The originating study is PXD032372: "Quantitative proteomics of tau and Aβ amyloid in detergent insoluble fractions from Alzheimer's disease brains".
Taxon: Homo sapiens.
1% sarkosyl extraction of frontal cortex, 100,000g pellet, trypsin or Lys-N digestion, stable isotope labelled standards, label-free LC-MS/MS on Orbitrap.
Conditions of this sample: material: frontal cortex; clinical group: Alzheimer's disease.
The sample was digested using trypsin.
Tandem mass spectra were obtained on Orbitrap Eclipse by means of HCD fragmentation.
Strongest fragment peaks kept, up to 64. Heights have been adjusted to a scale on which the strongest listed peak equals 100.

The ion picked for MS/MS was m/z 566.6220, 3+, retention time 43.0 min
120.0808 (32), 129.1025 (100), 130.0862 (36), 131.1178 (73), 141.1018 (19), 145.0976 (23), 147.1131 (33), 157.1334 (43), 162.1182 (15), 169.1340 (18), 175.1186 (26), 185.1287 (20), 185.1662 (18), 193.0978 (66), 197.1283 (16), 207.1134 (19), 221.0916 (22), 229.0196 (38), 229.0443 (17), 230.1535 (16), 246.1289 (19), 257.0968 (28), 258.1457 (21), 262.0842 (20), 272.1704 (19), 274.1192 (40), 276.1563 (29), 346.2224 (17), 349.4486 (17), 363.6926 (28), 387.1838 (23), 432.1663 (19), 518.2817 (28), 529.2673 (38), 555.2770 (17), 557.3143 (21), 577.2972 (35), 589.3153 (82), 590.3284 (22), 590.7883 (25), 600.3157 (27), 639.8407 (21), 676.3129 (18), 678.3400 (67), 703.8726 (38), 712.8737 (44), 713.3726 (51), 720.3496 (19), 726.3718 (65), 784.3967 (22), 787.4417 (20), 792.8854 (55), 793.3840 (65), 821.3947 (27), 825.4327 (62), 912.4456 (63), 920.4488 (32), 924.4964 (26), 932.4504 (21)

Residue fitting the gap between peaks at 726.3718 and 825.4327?
The difference is 99.0609, which corresponds to valine (V), residue mass 99.0684.

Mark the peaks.
* 147.11 = y1
* 276.16 = y2
* 518.28 = y4
* 589.32 = y5
* 726.37 = y6
* 363.69 = y6++
* 825.43 = y7
* 712.87 = y12++
* 792.89 = y13++
* 274.12 = b2
* 555.28 = b9++
* 590.79 = b10++
* 129.10 = y1-H2O
* 130.09 = y1-NH3
* 258.15 = y2-H2O
* 387.18 = y3-H2O
* 639.84 = y11-NH3++
* 703.87 = y12-H2O++
* 246.13 = a2
* 713.37 = y12++ 13C
* 793.38 = y13++ 13C

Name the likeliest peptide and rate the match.
LC(+57.02)EQDKVVHALEEK
Confidence in the match: 0.99
Next best: none in contention